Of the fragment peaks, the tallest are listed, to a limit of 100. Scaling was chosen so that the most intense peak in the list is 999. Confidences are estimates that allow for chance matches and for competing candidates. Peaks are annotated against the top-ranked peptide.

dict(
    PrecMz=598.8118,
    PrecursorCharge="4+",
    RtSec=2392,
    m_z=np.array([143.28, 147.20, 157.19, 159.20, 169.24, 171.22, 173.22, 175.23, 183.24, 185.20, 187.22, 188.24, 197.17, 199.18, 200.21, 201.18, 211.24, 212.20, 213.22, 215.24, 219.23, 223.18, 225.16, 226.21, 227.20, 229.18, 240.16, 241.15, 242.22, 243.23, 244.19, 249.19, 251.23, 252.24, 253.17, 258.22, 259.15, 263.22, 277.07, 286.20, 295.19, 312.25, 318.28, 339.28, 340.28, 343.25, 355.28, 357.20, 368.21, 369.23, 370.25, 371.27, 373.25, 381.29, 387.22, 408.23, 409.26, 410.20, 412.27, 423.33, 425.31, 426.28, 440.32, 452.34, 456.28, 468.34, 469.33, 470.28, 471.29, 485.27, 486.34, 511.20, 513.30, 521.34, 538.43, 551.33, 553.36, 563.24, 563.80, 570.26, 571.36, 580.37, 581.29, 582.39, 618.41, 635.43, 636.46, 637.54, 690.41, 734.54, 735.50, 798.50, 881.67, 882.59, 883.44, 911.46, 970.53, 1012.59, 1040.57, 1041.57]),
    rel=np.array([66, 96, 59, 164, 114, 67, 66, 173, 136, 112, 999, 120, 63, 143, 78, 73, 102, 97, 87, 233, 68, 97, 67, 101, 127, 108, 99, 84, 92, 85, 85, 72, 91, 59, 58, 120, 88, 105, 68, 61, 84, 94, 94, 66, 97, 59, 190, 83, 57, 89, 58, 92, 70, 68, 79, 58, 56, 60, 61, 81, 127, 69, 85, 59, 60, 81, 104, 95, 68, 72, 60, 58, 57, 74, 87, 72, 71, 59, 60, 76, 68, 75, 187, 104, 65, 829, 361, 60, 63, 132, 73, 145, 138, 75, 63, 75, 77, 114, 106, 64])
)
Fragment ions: a2 (187.22); y5 (635.43); y5 M+1 (636.46); b2 (215.24); b7^2 (355.28); y1 (175.23); y7 (881.67); y6 (734.54); y3 (425.31); a3 (258.22); b10 (1012.59); y5^2 (318.28); y2 (312.25); y4 (538.43); b5-17 (468.34); y7 M+1 (882.59); y6 M+1 (735.50); b5 (485.27); b4-18 (339.28); b2-18 (197.17); b3 (286.20)
Proposed peptide: TIAAQHSSTDLEEQFVPLIHR, very strong
Mods: none
Calculated mass: 2391.2183 Da
Explained intensity: 39%
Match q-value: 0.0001
Protein: Protein phosphatase PP2A regulatory subunit A (726088, A0A7M7GPT1)
Observed mass: 2391.218 Da
Order taken from the database: T1-I2, A4-Q5, H6-S7, S8-D10, L11-Q14

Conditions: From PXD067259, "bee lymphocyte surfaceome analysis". The biological material was derived from Apis mellifera. The sample: material: hemocytes; extract: cell-surface tryptic shaving peptides. Peptides were generated by digestion with trypsin. Measured on Orbitrap Exploris 240 (HCD). Low-resolution MS/MS; allow 0.5 m/z on fragment masses.